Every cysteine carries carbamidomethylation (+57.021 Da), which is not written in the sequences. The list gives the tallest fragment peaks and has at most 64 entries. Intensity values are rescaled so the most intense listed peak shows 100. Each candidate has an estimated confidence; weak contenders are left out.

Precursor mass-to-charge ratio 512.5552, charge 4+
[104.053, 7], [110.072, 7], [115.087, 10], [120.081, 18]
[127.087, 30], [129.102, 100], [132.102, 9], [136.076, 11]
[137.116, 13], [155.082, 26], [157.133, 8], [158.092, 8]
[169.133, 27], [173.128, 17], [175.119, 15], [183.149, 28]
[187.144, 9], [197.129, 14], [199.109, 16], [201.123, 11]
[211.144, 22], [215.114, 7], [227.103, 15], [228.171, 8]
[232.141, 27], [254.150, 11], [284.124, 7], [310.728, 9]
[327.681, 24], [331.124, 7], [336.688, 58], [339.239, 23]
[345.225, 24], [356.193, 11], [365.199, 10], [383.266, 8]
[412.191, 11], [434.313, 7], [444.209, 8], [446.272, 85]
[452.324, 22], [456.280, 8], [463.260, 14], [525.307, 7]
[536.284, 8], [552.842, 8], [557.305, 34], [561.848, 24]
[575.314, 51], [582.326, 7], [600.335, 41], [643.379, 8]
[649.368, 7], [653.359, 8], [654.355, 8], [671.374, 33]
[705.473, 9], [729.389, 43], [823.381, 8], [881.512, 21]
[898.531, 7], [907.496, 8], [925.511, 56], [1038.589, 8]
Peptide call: KVLDSGAPIKIPVGPETLGR (prob. 99%)
Modified residues: none; Chemical formula: C92H159N25O27; Explained intensity: 70%; Backbone bonds with an ion: 14 of 19; Species: Homo sapiens; Stretches of unproven order: K1-V2, L3-D4, S5-G6, P8-I9, P12-V13
Fragment ions: 127.087 (GP-28 internal), 155.082 (GP internal), 158.092 (y1-17), 169.133 (PV-28 internal), 175.119 (y1), 197.129 (PV internal), 199.109 (PE-28 internal), 211.144 (b2-17), 215.114 (y2-17), 227.103 (PE internal), 228.171 (b2), 232.141 (y2), 254.150 (PVG internal), 284.124 (GPE internal), 331.124 (DSGA internal), 336.688 (y6^2), 339.239 (PIK internal), 345.225 (y3), 356.193 (y7-18^2), 365.199 (y7^2), 446.272 (y4), 452.324 (PIKI internal), 456.280 (b4), 463.260 (y9^2), 525.307 (b5-18), 552.842 (b11-18^2), 557.305 (y5-18), 561.848 (b11^2), 575.314 (y5), 582.326 (b6-18), 600.335 (b6), 643.379 (a7), 653.359 (b7-18), 671.374 (b7), 729.389 (y7), 881.512 (b9), 907.496 (y9-18), 925.511 (y9), 1038.589 (y10)

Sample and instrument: The sample comes from Homo sapiens. Sample details: strain: MCF-7; material: cell lysate; method: SILAC, Q Exactive; silac pair: MCF-7 vs MCF-7 control. Ions fragmented via HCD.